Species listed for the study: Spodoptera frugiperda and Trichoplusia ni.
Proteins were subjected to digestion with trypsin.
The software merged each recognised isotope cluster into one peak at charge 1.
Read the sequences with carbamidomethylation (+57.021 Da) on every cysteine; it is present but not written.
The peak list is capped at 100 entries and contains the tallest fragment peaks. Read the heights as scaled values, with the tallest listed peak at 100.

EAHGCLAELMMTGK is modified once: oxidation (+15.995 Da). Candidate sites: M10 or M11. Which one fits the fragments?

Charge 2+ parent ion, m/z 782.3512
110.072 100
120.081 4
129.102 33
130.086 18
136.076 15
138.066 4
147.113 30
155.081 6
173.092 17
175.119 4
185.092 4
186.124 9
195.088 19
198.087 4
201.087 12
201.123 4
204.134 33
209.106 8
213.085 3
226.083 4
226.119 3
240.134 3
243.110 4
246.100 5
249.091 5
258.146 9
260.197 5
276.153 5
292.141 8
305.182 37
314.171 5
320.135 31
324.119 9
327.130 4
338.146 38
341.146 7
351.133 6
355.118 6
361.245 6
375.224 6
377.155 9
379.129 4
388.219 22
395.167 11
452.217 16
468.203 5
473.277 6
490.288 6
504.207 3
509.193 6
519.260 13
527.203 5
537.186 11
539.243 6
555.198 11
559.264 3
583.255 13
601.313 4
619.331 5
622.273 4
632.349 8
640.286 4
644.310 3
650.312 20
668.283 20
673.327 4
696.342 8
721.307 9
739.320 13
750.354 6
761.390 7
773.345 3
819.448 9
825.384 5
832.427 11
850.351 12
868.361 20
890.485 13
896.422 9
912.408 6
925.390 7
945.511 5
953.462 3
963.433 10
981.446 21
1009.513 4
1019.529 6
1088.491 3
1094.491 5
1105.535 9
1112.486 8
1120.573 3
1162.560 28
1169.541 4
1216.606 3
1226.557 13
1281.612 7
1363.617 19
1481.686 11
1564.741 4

The position is M11, as in EAHGCLAELMM[+15.9949]TGK. Placement on M11 fits y4 at 452.217 and b10 at 1112.486; placement on M10 does not.

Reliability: secure, 99%
Fragment ions:
y1: 147.113
y2: 204.134
y3: 305.182
y4: 452.217
y5: 583.255
y6: 696.342
y7: 825.384
y8: 896.422
y9: 1009.513
y10: 1169.541
y11: 1226.557
y12: 1363.617
b2: 201.087
b3: 338.146
b4: 395.167
b5: 555.198
b6: 668.283
b7: 739.320
b8: 868.361
b9: 981.446
b10: 1112.486
y1-H2O: 129.102
y1-NH3: 130.086
y2-H2O: 186.124
y4-CH4SO: 388.219
y5-CH4SO: 519.260
y7-CH4SO: 761.390
y8-CH4SO: 832.427
y9-CH4SO: 945.511
y10-CH4SO: 1105.535
y11-CH4SO: 1162.560
b3-H2O: 320.135
b4-H2O: 377.155
b5-H2O: 537.186
b7-H2O: 721.307
b8-H2O: 850.351
b9-H2O: 963.433
a2: 173.092
a5: 527.203
a6: 640.286
prec-CH4SO++: 750.354
prec-H2O++: 773.345
internal HG: 195.088
internal M[+15.9949]T: 249.091
internal LAE: 314.171
internal HGC: 355.118
internal HGCL: 468.203
imm(H): 110.072